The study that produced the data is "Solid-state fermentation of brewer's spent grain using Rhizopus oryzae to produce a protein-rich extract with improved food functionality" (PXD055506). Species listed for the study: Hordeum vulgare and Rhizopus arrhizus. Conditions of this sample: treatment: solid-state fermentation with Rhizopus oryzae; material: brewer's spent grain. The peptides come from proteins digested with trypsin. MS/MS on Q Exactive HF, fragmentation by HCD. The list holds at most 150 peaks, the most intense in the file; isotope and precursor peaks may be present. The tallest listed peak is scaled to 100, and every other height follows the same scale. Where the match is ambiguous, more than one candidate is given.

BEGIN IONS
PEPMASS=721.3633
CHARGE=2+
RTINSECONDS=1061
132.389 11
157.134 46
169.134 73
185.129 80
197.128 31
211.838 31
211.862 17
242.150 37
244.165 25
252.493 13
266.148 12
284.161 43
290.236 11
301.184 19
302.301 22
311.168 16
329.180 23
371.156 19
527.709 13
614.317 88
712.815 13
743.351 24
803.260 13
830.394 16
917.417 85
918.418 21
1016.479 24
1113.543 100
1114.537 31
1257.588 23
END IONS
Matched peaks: 244.165 (y2) | 614.317 (y6) | 743.351 (y7) | 830.394 (y8) | 917.417 (y9) | 1016.479 (y10) | 1113.543 (y11) | 1257.588 (y13) | 185.129 (b2) | 242.150 (b3) | 329.180 (b4) | 311.168 (b4-H2O) | 157.134 (a2) | 301.184 (a4) | 169.134 (internal-PV-CO) | 197.128 (internal-PV) | 266.148 (internal-SPV-H2O) | 284.161 (internal-SPV) | 371.156 (internal-SEPG) | 918.418 (y9 13C) | 1114.537 (y11 13C)
Proposed peptide: IAGSPVSSEPGDTPK [99%]
Molecular formula: C61H100N16O24 | Calculated monoisotopic mass: 1440.7096 Da | Share of listed intensity explained: 85% | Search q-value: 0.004 | Protein match: Alpha-amylase/trypsin inhibitor CMa (IAT1, P28041) | Position in protein: 57-71 | Protein's organism: Hordeum vulgare